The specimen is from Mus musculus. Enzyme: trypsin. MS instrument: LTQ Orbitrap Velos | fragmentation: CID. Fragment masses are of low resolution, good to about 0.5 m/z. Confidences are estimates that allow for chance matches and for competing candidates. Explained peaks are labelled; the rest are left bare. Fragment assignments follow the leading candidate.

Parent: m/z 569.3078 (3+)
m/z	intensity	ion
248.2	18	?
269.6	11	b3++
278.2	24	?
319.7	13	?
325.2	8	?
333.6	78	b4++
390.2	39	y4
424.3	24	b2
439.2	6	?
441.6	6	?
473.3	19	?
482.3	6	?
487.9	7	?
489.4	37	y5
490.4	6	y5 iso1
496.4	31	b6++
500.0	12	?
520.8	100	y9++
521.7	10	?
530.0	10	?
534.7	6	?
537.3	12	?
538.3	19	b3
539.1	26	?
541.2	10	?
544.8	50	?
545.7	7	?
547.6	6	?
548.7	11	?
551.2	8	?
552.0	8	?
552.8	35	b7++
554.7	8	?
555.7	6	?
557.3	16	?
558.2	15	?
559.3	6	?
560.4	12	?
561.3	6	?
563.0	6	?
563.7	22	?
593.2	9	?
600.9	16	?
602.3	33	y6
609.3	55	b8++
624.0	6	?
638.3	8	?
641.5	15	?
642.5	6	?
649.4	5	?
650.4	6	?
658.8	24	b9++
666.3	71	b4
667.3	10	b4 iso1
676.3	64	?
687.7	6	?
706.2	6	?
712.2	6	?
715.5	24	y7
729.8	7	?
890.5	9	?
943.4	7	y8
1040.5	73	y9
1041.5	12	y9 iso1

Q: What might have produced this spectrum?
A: [+229.1629]-GHNQPC[+125.0477]LLVGTGR [99%]

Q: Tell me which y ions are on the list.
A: y4, y5, y6, y7, y8 and y9.

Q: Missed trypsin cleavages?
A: Missed cleavages: none.

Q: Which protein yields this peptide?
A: Multifunctional protein CAD (Cad, B2RQC6), residues 275 to 287.

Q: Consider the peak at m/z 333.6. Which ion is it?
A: The m/z 333.6 peak is b4++, meaning the first 4 residues (GHNQ), charge 2+.